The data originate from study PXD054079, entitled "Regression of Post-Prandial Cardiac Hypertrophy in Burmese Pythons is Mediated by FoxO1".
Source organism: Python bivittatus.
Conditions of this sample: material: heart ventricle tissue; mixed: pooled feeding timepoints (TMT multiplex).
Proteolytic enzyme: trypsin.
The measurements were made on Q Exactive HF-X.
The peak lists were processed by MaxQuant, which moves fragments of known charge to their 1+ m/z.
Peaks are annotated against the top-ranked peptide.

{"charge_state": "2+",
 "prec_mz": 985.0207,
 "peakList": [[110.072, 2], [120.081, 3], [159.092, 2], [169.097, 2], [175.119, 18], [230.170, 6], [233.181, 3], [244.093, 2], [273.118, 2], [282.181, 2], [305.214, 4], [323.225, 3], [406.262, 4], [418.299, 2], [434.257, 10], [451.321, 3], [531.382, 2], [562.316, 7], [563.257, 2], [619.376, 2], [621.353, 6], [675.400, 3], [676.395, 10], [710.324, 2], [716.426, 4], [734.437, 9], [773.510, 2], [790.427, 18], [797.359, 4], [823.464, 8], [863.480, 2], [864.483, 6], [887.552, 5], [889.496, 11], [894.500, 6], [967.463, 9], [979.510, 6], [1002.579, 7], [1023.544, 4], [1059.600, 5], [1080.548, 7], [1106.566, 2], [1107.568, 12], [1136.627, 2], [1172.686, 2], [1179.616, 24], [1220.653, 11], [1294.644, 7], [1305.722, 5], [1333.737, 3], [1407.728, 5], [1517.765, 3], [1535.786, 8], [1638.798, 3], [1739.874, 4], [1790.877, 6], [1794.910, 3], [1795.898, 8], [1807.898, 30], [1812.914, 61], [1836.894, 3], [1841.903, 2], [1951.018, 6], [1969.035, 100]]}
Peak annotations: 120.081 imm. F | 159.092 imm. W | 175.119 y1+ | 273.118 y2-NH3+ | 305.214 whole tag | 406.262 a1+ | 434.257 b1+ | 562.316 b2+ | 563.257 y4+ | 675.400 b3+ | 710.324 y5+ | 790.427 b4+ | 797.359 y6+ | 889.496 b5+ | 967.463 y8+ | 1002.579 b6+ | 1059.600 b7+ | 1080.548 y9+ | 1172.686 b8+ | 1179.616 y10+ | 1294.644 y11+ | 1407.728 y12+ | 1517.765 y13-H2O+ | 1535.786 y13+ | 1794.910 b13+ | 1969.035 precursor+
Proposed peptides: {"(tmtpro)-EQLDVIGLSFSWDR": 0.99}
Precursor mass error: -0.4 ppm
Matched intensity: 52%
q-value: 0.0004
Species: Python bivittatus